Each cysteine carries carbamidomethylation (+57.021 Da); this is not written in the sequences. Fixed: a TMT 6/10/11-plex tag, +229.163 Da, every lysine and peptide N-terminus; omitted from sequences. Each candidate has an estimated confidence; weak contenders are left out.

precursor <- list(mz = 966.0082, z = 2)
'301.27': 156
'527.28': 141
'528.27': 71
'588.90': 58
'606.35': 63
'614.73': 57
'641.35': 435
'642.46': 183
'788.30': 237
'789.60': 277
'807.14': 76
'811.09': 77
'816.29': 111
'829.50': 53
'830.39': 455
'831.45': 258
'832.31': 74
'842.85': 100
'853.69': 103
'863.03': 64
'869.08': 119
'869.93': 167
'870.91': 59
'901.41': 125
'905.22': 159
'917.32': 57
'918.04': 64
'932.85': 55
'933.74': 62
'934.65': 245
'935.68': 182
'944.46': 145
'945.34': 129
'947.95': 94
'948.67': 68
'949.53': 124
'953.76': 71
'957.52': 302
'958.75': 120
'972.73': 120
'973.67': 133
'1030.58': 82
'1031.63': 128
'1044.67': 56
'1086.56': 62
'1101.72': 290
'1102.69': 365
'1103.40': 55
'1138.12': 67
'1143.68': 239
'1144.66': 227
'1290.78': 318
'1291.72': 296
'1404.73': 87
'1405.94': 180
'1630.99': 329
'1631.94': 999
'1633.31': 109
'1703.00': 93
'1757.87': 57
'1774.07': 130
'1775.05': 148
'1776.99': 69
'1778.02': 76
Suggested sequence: APESTDEALFPALGGAR, 99%
PTMs: only the fixed ones; Chemical formula: C82[13C]4H136N21[15N]O28; Calculated monoisotopic mass: 1929.9999 Da; Mass error: +1.0 ppm; Share of listed intensity explained: 39%; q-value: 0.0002; From protein: Zinc finger protein (PAPYR_4859, A0ABQ8UP74); Location: 1024-1040
Peak assignments:
'301.27': 156 <b1+>
'527.28': 141 <b3+>
'528.27': 71 <unknown>
'588.90': 58 <unknown>
'606.35': 63 <unknown>
'614.73': 57 <unknown>
'641.35': 435 <y7+>
'642.46': 183 <y7+ 13C>
'788.30': 237 <y8+>
'789.60': 277 <unknown>
'807.14': 76 <y16-H2O++>
'811.09': 77 <unknown>
'816.29': 111 <y16++>
'829.50': 53 <unknown>
'830.39': 455 <b6+>
'831.45': 258 <b6+ 13C>
'832.31': 74 <unknown>
'842.85': 100 <unknown>
'853.69': 103 <unknown>
'863.03': 64 <unknown>
'869.08': 119 <unknown>
'869.93': 167 <unknown>
'870.91': 59 <unknown>
'901.41': 125 <y9+>
'905.22': 159 <unknown>
'917.32': 57 <unknown>
'918.04': 64 <unknown>
'932.85': 55 <unknown>
'933.74': 62 <unknown>
'934.65': 245 <unknown>
'935.68': 182 <unknown>
'944.46': 145 <unknown>
'945.34': 129 <unknown>
'947.95': 94 <unknown>
'948.67': 68 <unknown>
'949.53': 124 <unknown>
'953.76': 71 <unknown>
'957.52': 302 <unknown>
'958.75': 120 <unknown>
'972.73': 120 <y10+>
'973.67': 133 <unknown>
'1030.58': 82 <b8+>
'1031.63': 128 <unknown>
'1044.67': 56 <unknown>
'1086.56': 62 <unknown>
'1101.72': 290 <y11+>
'1102.69': 365 <unknown>
'1103.40': 55 <unknown>
'1138.12': 67 <unknown>
'1143.68': 239 <b9+>
'1144.66': 227 <unknown>
'1290.78': 318 <b10+>
'1291.72': 296 <b10+ 13C>
'1404.73': 87 <y14+>
'1405.94': 180 <unknown>
'1630.99': 329 <y16+>
'1631.94': 999 <unknown>
'1633.31': 109 <unknown>
'1703.00': 93 <unknown>
'1757.87': 57 <unknown>
'1774.07': 130 <unknown>
'1775.05': 148 <unknown>
'1776.99': 69 <unknown>
'1778.02': 76 <unknown>

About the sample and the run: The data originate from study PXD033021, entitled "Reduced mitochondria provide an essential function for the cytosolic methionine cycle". Species sampled: Paratrimastix pyriformis. Conditions of this sample: material: cells; tmt channels: differential centrifugation subcellular fractions (LOPIT). Digestion was done with trypsin. The instrument was Orbitrap Fusion, and the fragmentation method was CID. Fragment tolerance: 0.5 m/z.